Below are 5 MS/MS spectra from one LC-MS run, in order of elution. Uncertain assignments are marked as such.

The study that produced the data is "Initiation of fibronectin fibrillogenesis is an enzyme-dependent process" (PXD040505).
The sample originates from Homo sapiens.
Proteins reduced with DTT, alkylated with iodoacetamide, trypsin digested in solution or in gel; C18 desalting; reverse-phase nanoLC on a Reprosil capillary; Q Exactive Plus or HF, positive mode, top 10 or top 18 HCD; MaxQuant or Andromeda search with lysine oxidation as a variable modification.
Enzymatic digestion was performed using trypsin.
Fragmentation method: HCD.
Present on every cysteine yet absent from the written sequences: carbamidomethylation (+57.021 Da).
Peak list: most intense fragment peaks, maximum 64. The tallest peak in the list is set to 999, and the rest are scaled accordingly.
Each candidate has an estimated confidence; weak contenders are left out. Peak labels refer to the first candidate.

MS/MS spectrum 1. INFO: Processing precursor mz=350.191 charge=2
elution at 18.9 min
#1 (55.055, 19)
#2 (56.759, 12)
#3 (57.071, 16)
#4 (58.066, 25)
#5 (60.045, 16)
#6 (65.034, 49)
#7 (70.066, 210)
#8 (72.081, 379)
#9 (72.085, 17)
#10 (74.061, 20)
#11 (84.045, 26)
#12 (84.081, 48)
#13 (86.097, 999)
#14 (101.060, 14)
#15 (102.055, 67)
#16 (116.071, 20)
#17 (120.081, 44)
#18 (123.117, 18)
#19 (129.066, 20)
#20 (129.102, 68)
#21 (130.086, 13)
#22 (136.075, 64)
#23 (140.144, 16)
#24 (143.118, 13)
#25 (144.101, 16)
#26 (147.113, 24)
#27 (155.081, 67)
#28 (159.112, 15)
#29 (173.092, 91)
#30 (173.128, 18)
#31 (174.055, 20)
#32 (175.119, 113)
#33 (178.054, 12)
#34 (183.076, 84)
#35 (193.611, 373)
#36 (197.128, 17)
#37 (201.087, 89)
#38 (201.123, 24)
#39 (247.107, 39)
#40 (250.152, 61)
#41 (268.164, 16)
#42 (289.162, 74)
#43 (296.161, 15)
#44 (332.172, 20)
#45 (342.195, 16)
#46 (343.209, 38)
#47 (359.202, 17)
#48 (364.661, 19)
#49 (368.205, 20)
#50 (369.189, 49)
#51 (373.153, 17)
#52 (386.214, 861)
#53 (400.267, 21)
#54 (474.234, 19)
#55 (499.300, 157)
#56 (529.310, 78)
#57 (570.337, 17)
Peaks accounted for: {"y1 +R": 175.119, "y3 +GG": 289.162, "y4 +P": 386.214, "y4^2": 193.611, "y5 +L": 499.300, "y5^2": 250.152, "y6 +A": 570.337, "b2 +EA": 201.087, "y4-H2O": 368.205, "y4-NH3": 369.189, "b2-H2O": 183.076, "b3-H2O": 296.161, "a1": 102.055, "a2": 173.092, "int PG": 155.081, "int LPG": 268.164, "P immonium": 70.066, "E-H2O immonium": 84.045, "L/I immonium": 86.097}
First choice: EALPGGR
Assignment confidence: likely
Could also be: -

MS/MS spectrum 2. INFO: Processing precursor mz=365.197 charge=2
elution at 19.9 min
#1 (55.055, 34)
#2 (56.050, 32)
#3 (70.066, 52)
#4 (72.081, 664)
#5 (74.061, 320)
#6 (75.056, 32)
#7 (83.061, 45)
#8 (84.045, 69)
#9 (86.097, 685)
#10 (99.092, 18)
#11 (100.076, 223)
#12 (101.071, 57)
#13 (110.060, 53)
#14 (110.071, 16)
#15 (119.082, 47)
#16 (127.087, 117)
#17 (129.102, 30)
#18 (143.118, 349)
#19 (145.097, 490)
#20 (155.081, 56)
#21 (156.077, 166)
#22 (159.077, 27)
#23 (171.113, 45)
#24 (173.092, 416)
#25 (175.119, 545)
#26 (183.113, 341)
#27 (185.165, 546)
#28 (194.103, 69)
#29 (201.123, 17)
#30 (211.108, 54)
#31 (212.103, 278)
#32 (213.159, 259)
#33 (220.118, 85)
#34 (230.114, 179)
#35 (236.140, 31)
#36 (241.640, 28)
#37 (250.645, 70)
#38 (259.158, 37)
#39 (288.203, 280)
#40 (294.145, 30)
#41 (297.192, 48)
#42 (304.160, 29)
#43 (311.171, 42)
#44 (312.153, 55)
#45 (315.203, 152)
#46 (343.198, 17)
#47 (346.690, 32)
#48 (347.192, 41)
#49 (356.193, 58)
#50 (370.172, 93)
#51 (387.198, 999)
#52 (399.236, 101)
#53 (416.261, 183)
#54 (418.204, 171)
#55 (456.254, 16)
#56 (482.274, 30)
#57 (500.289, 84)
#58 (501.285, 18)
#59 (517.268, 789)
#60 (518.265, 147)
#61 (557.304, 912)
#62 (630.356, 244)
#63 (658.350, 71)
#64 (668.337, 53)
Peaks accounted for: {"y1 +R": 175.119, "y3 +PD": 387.198, "y4^2 +I": 250.645, "y5 +G": 557.304, "y6 +T": 658.350, "b2 +AT": 173.092, "b3 +G": 230.114, "b4 +I": 343.198, "y3-NH3": 370.172, "y4-H2O": 482.274, "y4-H2O^2": 241.640, "b2-H2O": 155.081, "b3-H2O": 212.103, "a2": 145.097, "a4": 315.203, "precursor-H2O^2": 356.193, "int GI-CO": 143.118, "int TG": 159.077, "int GI": 171.113, "P immonium": 70.066, "T immonium": 74.061, "L/I immonium": 86.097}
First choice: ATGIPDR
Assignment confidence: likely
Could also be: -

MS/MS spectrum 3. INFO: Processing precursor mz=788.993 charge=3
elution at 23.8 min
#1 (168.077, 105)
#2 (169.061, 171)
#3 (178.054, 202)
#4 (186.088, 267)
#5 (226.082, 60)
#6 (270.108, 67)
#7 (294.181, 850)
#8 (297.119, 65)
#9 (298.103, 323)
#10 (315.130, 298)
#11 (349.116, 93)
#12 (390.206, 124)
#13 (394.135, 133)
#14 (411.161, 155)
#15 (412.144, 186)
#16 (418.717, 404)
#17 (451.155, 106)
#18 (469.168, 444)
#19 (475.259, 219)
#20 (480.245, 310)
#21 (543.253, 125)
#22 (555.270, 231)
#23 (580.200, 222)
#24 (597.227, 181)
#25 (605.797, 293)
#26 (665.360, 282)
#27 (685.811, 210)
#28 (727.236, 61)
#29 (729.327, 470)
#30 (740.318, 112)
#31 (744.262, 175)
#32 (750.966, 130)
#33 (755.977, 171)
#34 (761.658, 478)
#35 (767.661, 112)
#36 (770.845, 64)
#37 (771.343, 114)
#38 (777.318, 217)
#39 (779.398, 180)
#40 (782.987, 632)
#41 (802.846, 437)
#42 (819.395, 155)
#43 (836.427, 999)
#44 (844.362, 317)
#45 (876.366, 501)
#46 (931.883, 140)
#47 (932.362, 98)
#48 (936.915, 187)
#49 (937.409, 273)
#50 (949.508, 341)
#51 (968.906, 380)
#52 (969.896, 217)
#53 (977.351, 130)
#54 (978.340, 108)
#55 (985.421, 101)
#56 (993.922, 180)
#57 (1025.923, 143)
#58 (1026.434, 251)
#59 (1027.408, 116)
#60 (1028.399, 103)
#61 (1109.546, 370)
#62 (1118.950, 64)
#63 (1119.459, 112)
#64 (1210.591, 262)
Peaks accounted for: {"y2 +FK": 294.181, "y4 +GE": 480.245, "y6 +GK": 665.360, "y7 +N": 779.398, "y7^2": 390.206, "y8 +G": 836.427, "y8^2": 418.717, "y9 +L": 949.508, "y9^2": 475.259, "y10 +C": 1109.546, "y10^2": 555.270, "y11 +T": 1210.591, "y11^2": 605.797, "y12^2 +C": 685.811, "y13^2 +S": 729.327, "y14^2 +M(+15.99)": 802.846, "y15^2 +M(+15.99)": 876.366, "y17^2 +GQ": 968.906, "y18^2 +N": 1025.923, "y20^2 +GE": 1118.950, "b2 +QG": 186.088, "b3 +E": 315.130, "y8-NH3": 819.395, "y14-CH4SO^2": 770.845, "y15-CH4SO^2": 844.362, "y16-NH3^2": 931.883, "y18-CH4SO^2": 993.922, "b2-H2O": 168.077, "b2-NH3": 169.061, "b3-H2O": 297.119, "b3-NH3": 298.103, "b4-H2O": 411.161, "b4-NH3": 412.144, "b5-NH3": 469.168, "b6-NH3": 597.227, "b7-NH3": 744.262, "b9-H2O": 977.351, "b9-NH3": 978.340, "precursor-CH4SO^3": 767.661, "precursor-H2O^3": 782.987, "int SCT": 349.116, "y14-CH4SO^2 M+1": 771.343, "y20^2 M+1": 1119.459}
First choice: QGENGQM(+15.99)M(+15.99)SCTCLGNGKGEFK
Assignment confidence: near certain
Could also be: -

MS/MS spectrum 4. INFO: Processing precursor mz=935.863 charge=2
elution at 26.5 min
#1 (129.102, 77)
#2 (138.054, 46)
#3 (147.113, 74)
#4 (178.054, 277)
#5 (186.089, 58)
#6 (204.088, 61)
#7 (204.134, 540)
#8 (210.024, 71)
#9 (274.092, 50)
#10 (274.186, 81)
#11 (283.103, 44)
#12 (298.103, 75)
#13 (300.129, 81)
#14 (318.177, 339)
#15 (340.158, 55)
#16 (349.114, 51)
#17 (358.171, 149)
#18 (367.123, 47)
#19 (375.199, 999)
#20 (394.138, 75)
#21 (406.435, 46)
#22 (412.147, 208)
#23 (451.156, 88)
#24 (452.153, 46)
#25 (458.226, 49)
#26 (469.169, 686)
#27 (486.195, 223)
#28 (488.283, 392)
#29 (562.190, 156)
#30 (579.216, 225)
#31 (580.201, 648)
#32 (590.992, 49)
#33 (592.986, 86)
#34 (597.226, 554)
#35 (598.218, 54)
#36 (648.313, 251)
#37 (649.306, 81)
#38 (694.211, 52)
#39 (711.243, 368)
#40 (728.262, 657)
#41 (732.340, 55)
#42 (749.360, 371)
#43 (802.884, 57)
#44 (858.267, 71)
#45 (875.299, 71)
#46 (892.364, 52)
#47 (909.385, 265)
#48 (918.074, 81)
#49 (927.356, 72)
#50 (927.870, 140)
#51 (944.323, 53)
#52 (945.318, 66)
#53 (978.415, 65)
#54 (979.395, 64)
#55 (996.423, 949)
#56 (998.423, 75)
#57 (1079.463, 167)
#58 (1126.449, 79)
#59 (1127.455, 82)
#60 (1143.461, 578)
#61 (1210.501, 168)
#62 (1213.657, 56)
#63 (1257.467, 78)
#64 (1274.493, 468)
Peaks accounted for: {"y1 +K": 147.113, "y2 +G": 204.134, "y3 +N": 318.177, "y4 +G": 375.199, "y5 +L": 488.283, "y6 +C": 648.313, "y7 +T": 749.360, "y8 +C": 909.385, "y9 +S": 996.423, "y10 +M(+15.99)": 1143.461, "y11 +M": 1274.493, "b3 +(-17.03)-QGE": 298.103, "b4 +N": 412.147, "b5 +G": 469.169, "b6 +Q": 597.226, "b7 +M": 728.262, "b8 +M(+15.99)": 875.299, "y1-H2O": 129.102, "y4-NH3": 358.171, "y7-NH3": 732.340, "y8-NH3": 892.364, "y9-H2O": 978.415, "y9-NH3": 979.395, "y10-CH4SO": 1079.463, "y11-CH4SO": 1210.501, "y11-NH3": 1257.467, "b4-H2O": 394.138, "b5-H2O": 451.156, "b6-H2O": 579.216, "b6-NH3": 580.201, "b7-NH3": 711.243, "b8-NH3": 858.267, "b9-H2O": 944.323, "b9-NH3": 945.318, "precursor-NH3^2": 927.356, "int GQ": 186.089, "int NGQ": 300.129}
First choice: (-17.03)-QGENGQMM(+15.99)SCTCLGNGK
Assignment confidence: near certain
Could also be: -

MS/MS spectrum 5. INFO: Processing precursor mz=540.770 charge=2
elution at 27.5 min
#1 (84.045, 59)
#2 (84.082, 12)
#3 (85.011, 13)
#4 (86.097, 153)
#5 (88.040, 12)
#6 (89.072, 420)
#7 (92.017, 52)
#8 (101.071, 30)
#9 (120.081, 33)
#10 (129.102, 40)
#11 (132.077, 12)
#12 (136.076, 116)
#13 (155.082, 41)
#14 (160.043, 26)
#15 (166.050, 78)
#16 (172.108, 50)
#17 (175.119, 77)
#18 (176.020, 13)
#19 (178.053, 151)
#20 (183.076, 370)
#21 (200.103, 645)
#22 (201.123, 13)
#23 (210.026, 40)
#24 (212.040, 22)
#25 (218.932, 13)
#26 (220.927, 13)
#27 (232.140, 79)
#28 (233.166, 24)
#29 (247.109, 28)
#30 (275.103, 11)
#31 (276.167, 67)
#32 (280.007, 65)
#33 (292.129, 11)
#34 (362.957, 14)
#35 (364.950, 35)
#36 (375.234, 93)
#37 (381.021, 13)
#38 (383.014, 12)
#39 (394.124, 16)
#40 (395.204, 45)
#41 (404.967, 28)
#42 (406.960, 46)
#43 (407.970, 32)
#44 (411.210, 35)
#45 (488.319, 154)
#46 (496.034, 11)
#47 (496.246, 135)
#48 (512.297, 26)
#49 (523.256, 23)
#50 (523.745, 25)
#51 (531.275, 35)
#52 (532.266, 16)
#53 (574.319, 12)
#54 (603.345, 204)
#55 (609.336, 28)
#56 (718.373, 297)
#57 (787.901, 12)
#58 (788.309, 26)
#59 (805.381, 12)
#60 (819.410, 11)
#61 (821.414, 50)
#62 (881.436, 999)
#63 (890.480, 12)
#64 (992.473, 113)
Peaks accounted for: {"y1 +R": 175.119, "y2 +T": 276.167, "y3 +V": 375.234, "y4 +I": 488.319, "y5 +D": 603.345, "y6 +D": 718.373, "y7 +Y": 881.436, "b2 +AQ": 200.103, "y8-NH3": 992.473, "y8-H2O^2": 496.246, "b2-NH3": 183.076, "a2": 172.108, "int VT": 201.123, "int QY": 292.129, "int YDD": 394.124, "Q-NH3 immonium": 84.045, "L/I immonium": 86.097, "D immonium": 88.040, "Q immonium": 101.071, "Y immonium": 136.076}
First choice: AQYDDIVTR
Assignment confidence: near certain
Could also be: -